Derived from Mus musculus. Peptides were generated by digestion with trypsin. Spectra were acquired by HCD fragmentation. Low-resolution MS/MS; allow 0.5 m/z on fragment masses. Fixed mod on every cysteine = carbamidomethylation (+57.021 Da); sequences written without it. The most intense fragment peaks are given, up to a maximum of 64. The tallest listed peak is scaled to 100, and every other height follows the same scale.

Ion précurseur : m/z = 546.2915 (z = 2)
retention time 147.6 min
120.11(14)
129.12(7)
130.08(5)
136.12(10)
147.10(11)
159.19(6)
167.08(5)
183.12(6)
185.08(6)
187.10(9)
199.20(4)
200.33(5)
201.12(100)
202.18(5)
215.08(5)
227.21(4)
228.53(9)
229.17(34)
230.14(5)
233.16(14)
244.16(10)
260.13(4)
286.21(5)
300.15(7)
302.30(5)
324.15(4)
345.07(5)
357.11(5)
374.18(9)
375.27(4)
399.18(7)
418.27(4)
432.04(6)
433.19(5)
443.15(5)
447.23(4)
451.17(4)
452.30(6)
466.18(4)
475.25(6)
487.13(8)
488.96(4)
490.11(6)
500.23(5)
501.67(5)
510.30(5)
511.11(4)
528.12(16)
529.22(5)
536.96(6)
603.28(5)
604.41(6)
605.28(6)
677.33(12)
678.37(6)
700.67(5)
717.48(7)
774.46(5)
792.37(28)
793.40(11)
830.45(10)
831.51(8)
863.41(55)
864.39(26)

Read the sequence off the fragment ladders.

From precursor m/z 546.2915 and charge 2+, the neutral mass comes to 1090.568 Da.

y ions in order from the C-terminus, measured from water plus a proton (19.018):
y1 147.10: +128.08 = K/Q
y2 260.13: +113.03 = L/I
y3 374.18: +114.05 = N
y4 487.13: +112.95 = L/I
y ion 677.33: +190.20 = residues left unassigned
y ion 792.37: +115.04 = D
y ion 863.41: +71.04 = A
Interval from the last y ion to the full peptide (MH+): 228.17 = tentatively D + L/I, or E + V, or M + P, or N + N, order unknown

Reading from the N-terminal end, the b series starts at a proton (1.007):
b2 229.17: +228.16 = tentatively D + L/I, or E + V, or M + P, or N + N, order unknown
b3 300.15: +70.98 = A
b ion 605.28: +305.13 = residues left unassigned

So far the sequence reads [228.16]AD[190.20]LNL(K/Q), with masses in place of the unread parts. Leu and Ile weigh the same, so both are written L.

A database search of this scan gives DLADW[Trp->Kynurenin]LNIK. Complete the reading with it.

The gap of 228.16 is DL, calculated 228.111.
The gap of 190.20 is W[Trp->Kynurenin], calculated 190.074.
Total: 1090.566 Da calculated, 1090.568 Da from the precursor.

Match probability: 90%
Assignments: 147.10: y1; 260.13: y2; 374.18: y3; 487.13: y4; 244.16: y4 2+; 677.33: y5; 792.37: y6; 863.41: y7; 229.17: b2; 300.15: b3; 605.28: b5; 129.12: y1-H2O; 774.46: y6-H2O; 201.12: a2; 678.37: y5 iso1; 793.40: y6 iso1; 864.39: y7 iso1